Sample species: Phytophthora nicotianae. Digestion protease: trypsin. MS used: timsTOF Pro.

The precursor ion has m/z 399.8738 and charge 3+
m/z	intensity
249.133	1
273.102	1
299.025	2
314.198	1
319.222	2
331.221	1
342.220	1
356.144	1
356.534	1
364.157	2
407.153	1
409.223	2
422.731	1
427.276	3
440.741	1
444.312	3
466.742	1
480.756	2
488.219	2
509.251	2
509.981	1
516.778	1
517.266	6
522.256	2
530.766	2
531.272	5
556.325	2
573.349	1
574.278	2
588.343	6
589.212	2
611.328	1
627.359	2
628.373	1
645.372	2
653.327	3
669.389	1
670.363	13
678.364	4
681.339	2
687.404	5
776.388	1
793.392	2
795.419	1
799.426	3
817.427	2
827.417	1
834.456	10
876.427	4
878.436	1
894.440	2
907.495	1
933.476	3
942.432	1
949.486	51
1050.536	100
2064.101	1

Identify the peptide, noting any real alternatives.
FTDFNEIRR - very strong, 99%

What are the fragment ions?
* 331.221 = y(2)
* 444.312 = y(3)
* 573.349 = y(4)
* 834.456 = y(6)
* 949.486 = y(7)
* 1050.536 = y(8)
* 364.157 = b(3)
* 314.198 = y(2)-NH3
* 427.276 = y(3)-NH3
* 556.325 = y(4)-NH3
* 669.389 = y(5)-H2O
* 670.363 = y(5)-NH3
* 817.427 = y(6)-NH3
* 409.223 = y(6)-NH3++
* 517.266 = y(8)-NH3++

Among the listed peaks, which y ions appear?
y2, y3, y4, y6, y7 and y8.

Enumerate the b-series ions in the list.
b3.

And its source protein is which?
Dynamin GTPase (L915_14329, W2KMW5), residues 97 to 105 (other genes whose proteins hold it: 1).

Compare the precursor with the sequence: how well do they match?
A theoretical m/z of 399.8719 puts the error at +4.8 ppm.